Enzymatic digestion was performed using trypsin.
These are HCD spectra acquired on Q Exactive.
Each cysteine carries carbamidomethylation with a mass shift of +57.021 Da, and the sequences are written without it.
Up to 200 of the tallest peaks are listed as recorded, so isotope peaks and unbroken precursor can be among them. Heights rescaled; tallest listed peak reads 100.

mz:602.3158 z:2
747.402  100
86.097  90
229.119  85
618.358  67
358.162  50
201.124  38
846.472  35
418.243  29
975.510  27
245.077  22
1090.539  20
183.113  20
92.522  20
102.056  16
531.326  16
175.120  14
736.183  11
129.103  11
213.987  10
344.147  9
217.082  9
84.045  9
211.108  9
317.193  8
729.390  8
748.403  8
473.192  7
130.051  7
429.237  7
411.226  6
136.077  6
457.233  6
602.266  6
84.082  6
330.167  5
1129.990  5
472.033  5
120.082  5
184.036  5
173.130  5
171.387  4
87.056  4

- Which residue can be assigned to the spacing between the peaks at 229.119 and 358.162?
  Here the gap is 129.043, a match for glutamate (E) with its residue mass of 129.043.

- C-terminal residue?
  Arginine, symbol R.

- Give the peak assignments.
  175.120 y1 +R, 317.193 y3 +AA, 418.243 y4 +T, 531.326 y5 +L, 618.358 y6 +S, 747.402 y7 +E, 846.472 y8 +V, 975.510 y9 +E, 1090.539 y10 +D, 229.119 b2 +ID, 358.162 b3 +E, 457.233 b4 +V, 729.390 y7-H2O, 211.108 b2-H2O, 201.124 a2, 330.167 a3, 429.237 a4, 217.082 internal-ES, 245.077 internal-DE, 344.147 internal-DEV, 473.192 internal-DEVE, 84.045 imm(E-H2O), 86.097 imm(L/I), 102.056 imm(E), 748.403 y7 isotope

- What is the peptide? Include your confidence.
  IDEVESLTAAR (99%)

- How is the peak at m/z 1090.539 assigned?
  Ion: y10. m/z: 1090.539. Corresponds to the last 10 residues (DEVESLTAAR), charge 1+.